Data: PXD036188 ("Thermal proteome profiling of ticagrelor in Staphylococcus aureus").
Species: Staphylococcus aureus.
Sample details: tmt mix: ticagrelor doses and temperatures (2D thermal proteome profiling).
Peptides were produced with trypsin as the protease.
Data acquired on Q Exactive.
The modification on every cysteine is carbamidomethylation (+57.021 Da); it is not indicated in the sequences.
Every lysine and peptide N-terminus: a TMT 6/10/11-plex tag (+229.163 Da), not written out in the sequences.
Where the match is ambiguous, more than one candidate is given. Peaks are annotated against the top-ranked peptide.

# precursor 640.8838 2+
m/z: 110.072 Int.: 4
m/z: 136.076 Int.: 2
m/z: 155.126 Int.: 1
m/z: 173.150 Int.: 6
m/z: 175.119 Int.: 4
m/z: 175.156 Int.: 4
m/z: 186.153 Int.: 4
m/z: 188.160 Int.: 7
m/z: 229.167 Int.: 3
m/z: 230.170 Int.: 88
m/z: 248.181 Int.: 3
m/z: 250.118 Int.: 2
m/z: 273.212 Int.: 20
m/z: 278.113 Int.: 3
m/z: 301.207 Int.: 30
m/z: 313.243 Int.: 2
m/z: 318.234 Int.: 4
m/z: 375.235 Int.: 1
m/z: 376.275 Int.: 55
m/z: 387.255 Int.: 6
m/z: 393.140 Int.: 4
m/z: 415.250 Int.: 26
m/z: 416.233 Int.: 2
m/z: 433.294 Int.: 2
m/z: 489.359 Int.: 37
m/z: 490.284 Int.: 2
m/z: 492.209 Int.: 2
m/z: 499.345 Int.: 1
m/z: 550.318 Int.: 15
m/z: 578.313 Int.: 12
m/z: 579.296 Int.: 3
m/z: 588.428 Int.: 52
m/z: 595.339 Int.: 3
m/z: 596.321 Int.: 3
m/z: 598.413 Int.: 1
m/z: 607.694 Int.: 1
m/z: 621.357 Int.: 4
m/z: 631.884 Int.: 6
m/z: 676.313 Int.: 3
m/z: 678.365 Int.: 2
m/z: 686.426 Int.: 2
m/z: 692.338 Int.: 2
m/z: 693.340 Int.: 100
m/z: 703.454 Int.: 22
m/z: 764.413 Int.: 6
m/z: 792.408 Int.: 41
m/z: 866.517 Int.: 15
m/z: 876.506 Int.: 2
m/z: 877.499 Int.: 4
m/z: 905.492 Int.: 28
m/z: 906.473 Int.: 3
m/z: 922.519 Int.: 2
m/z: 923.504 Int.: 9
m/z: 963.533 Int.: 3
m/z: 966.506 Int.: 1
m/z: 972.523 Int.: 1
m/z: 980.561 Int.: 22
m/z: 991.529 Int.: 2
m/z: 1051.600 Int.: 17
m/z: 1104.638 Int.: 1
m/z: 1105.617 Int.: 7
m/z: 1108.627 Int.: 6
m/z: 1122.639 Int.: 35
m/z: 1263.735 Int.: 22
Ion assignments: 376.275: y1 +K, 489.359: y2 +L, 588.428: y3 +V, 703.454: y4 +D, 866.517: y5 +Y, 980.561: y6 +N, 301.207: b1 +A, 415.250: b2 +N, 578.313: b3 +Y, 693.340: b4 +D, 792.408: b5 +V, 905.492: b6 +L, 686.426: y4-NH3, 963.533: y6-NH3, 676.313: b4-NH3, 273.212: a1, 387.255: a2, 550.318: a3, 764.413: a5, 877.499: a6, 631.884: prec-H2O^2, 250.118: internal-NY-CO, 278.113: internal-NY, 393.140: internal-NYD, 492.209: internal-NYDV, 136.076: imm. Y, 230.170: cleaved tag
Peptide matches:
1. ANYDVLK, 99%
Mods: only the fixed ones
Elemental formula: C53[13C]8H99N11[15N]2O16
Monoisotopic mass: 1279.7542 Da
Mass error: -0.9 ppm
Matched intensity: 77%
Source protein: Large ribosomal subunit protein uL4 (rplD, P61058)
Taxon: Staphylococcus aureus
Precursor neutral mass: 1279.753 Da